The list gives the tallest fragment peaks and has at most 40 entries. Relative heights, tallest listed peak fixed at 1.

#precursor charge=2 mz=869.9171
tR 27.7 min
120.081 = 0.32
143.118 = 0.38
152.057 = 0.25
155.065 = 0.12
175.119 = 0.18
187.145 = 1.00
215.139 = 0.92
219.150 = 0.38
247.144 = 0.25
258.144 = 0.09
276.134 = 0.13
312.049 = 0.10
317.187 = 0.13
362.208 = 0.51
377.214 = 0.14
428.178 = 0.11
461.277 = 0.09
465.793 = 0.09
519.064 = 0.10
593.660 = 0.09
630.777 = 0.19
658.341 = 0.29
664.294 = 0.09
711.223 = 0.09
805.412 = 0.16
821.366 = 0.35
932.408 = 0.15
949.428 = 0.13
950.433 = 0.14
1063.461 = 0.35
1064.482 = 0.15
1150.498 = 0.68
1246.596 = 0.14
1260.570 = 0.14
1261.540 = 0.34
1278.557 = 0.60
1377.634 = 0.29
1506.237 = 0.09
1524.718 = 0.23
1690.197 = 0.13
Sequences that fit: {"TIFVQSNQGEEETTR": 0.99}
Modified residues: none
Theoretical neutral mass: 1737.8170 Da
Error: +1.5 ppm
From protein: Thioredoxin-like protein 1 (TXNL1, O43396)
Neutral mass: 1737.820 Da
Peak labels: 120.081 is imm(F), 175.119 is y1, 187.145 is a2, 215.139 is b2, 219.150 is internal-FV-CO, 247.144 is internal-FV, 362.208 is b3, 377.214 is y3, 461.277 is b4, 630.777 is y11-H2O 2+, 821.366 is y7, 932.408 is y8-NH3, 949.428 is y8, 950.433 is y8 13C, 1063.461 is y9, 1150.498 is y10, 1261.540 is y11-NH3, 1278.557 is y11, 1377.634 is y12

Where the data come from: Sample origin: Homo sapiens. Conditions of this sample: clinical group: histologically normal; time: adult; material: monocytes; extract: basic reversed-phase peptide fractionation; method: basic reversed-phase fractionation, LTQ Orbitrap Elite; fraction: 18. Method used for fragmentation: HCD.